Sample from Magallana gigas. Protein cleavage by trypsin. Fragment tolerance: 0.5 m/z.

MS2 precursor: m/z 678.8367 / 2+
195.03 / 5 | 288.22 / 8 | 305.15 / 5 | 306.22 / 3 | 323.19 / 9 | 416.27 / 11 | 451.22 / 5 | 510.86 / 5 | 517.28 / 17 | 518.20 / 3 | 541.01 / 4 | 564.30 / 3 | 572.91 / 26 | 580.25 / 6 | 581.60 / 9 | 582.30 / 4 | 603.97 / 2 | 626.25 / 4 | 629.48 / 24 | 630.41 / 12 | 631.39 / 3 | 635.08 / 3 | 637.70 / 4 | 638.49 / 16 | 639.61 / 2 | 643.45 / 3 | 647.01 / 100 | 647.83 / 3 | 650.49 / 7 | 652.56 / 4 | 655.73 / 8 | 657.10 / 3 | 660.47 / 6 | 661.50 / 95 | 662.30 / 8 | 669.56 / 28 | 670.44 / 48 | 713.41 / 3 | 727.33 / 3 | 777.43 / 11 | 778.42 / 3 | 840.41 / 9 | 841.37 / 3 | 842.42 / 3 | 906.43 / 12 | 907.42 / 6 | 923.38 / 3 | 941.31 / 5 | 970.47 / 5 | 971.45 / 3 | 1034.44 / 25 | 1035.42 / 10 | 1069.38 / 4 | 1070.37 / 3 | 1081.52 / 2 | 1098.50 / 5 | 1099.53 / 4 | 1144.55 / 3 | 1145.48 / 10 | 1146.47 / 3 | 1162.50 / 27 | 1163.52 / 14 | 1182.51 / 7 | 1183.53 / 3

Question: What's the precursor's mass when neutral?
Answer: 1355.659 Da = 2 × (m/z − 1.00728).

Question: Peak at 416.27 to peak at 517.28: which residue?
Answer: The spacing of 101.01 matches threonine (T), whose residue mass is 101.05.

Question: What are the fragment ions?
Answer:
y9+ 1162.50
y9-H2O++ 572.91
y8+ 1034.44
y4+ 517.28
y9+ isotope 1163.52
y5+ 630.41
y7+ 906.43
y3+ 416.27
y6+ 777.43
y8+ isotope 1035.42
y9-NH3+ 1145.48
b3+ 323.19
b7+ 840.41
y2+ 288.22
y10++ 650.49
b10+ 1182.51
b5+ 580.25
y7+ isotope 907.42
b3-H2O+ 305.15
b2+ 195.03
b8+ 941.31
b4+ 451.22
b9+ 1069.38
y9-NH3+ isotope 1146.47
y4+ isotope 518.20
y9-H2O+ 1144.55
b6+ 727.33
y6+ isotope 778.42
y5+ isotope 631.39
b8-H2O+ 923.38
b9+ isotope 1070.37
b10+ isotope 1183.53
b7+ isotope 841.37

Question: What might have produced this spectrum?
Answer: GHQQEM[+15.9949]LTQIR
Chance of being right: 99%

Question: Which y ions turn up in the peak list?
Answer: y2, y3, y4, y5, y6, y7, y8, y9 and y10.

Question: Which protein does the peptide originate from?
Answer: ATP synthase subunit alpha (CGI_10024501, K1R6Z7), residues 518 to 528; the same sequence is also encoded elsewhere (other genes: 4).

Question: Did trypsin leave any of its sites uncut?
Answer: No missed cleavages.

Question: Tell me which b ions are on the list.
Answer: b2, b3, b4, b5, b6, b7, b8, b9 and b10.